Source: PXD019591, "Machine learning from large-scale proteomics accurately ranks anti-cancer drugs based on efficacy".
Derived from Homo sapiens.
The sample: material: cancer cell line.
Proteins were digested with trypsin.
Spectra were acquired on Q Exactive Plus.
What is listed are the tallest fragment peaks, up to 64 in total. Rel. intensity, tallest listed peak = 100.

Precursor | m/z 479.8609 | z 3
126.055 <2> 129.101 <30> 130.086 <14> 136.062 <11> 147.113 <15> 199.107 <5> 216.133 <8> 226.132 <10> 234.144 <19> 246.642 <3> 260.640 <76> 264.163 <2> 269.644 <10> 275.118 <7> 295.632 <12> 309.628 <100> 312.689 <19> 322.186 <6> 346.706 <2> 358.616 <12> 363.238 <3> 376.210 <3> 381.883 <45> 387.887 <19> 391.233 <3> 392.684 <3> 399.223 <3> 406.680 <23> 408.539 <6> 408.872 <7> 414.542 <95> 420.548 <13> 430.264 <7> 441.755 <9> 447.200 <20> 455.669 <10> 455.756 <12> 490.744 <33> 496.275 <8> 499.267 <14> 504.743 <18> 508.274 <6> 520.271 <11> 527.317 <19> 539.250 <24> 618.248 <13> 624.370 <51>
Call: S(ph)RS(ph)RS(ph)PPPVSK
Certainty: fairly high
Formula: C50H91N18O25P3
Precursor mass error: -0.5 ppm
Source protein: Serine/arginine-rich splicing factor 2 (SRSF2, Q01130)
Observed mass: 1436.561 Da
Peak annotations:
* 147.113 = y1
* 234.144 = y2
* 430.264 = y4
* 527.317 = y5
* 264.163 = y5²⁺
* 624.370 = y6
* 312.689 = y6²⁺
* 129.101 = y1-H2O
* 130.086 = y1-NH3
* 216.133 = y2-H2O
* 226.132 = b2-H3PO4
* 275.118 = b4-H3PO4²⁺
* 358.616 = b5-H3PO4²⁺
* 455.669 = b7-H3PO4²⁺
* 447.200 = p-H3PO4³⁺
* 391.233 = int PPPV